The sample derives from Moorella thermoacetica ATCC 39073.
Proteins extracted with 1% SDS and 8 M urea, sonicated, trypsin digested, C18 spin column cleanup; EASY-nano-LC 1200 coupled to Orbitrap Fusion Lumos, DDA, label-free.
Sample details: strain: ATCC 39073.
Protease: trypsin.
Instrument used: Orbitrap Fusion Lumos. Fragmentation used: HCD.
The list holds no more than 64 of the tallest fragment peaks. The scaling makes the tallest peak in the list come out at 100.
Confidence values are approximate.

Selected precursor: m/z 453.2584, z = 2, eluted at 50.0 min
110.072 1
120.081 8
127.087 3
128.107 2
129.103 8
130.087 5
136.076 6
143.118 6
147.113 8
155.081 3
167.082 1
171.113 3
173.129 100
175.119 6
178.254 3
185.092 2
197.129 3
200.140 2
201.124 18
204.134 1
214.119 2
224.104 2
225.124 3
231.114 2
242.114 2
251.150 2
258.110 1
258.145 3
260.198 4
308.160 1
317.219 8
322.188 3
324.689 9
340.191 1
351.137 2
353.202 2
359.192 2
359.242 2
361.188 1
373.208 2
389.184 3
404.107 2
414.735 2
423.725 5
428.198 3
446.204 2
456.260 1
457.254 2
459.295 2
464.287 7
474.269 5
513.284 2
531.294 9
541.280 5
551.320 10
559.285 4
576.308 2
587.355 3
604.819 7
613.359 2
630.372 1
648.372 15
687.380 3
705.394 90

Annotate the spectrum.
147.113 [y(1) +K]; 260.198 [y(2) +I]; 317.219 [y(3) +G]; 464.287 [y(4) +F]; 551.320 [y(5) +S]; 648.372 [y(6) +P]; 324.689 [y(6)^2]; 705.394 [y(7) +G]; 353.202 [y(7)^2]; 201.124 [b(2) +SL]; 258.145 [b(3) +G]; 129.103 [y(1)-H2O]; 130.087 [y(1)-NH3]; 687.380 [y(7)-H2O]; 173.129 [a(2)]; 127.087 [GP-CO internal]; 143.118 [LG-CO internal]; 155.081 [GP internal]; 167.082 [PS-H2O internal]; 171.113 [LG internal]; 185.092 [PS internal]; 224.104 [GPS-H2O internal]; 242.114 [GPS internal]; 389.184 [GPSF internal]; 120.081 [Imm-F]

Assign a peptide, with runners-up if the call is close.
{"SLGPSFGIK": "almost certain"}

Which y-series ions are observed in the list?
y1, y2, y3, y4, y5, y6 and y7.

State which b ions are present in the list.
b2 and b3.

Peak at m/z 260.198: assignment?
The peak at m/z 260.198 comes from y(2), that is, the last 2 residues (IK), charge 1+.

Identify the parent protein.
Formate--tetrahydrofolate ligase (fhs, Q2RM91), residues 100 to 108; the same sequence is also encoded elsewhere (other genes: 1).